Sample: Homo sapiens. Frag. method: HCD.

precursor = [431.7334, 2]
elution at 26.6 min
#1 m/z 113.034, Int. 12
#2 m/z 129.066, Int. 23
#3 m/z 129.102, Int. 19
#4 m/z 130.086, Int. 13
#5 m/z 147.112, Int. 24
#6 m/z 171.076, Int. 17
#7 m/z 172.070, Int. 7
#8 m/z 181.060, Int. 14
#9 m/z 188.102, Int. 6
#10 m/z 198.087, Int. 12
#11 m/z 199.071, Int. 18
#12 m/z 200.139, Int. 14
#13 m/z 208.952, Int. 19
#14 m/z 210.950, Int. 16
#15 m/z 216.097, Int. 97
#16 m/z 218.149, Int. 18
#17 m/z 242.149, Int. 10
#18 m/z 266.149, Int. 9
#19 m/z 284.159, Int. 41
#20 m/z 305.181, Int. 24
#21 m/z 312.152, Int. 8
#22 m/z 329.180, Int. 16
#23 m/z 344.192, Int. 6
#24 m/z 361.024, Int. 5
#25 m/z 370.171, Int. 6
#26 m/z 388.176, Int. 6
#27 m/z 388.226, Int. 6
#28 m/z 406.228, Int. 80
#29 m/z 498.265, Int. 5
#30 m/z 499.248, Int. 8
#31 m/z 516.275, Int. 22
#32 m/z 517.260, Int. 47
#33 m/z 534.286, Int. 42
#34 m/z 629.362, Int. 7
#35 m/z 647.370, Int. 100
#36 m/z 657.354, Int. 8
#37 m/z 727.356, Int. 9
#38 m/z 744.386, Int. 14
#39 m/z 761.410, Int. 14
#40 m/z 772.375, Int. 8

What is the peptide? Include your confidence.
TNIQTSAK - very high, 99%

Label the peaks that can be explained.
- y1, 147.11
- y2, 218.15
- y3, 305.18
- y4, 406.23
- y5, 534.29
- y6, 647.37
- y7, 761.41
- b2, 216.10
- b3, 329.18
- y1-H2O, 129.10
- y1-NH3, 130.09
- y2-H2O, 200.14
- y5-H2O, 516.28
- y5-NH3, 517.26
- y6-H2O, 629.36
- y7-NH3, 744.39
- b2-H2O, 198.09
- b2-NH3, 199.07
- b3-NH3, 312.15
- a2, 188.10
- internal IQ, 242.15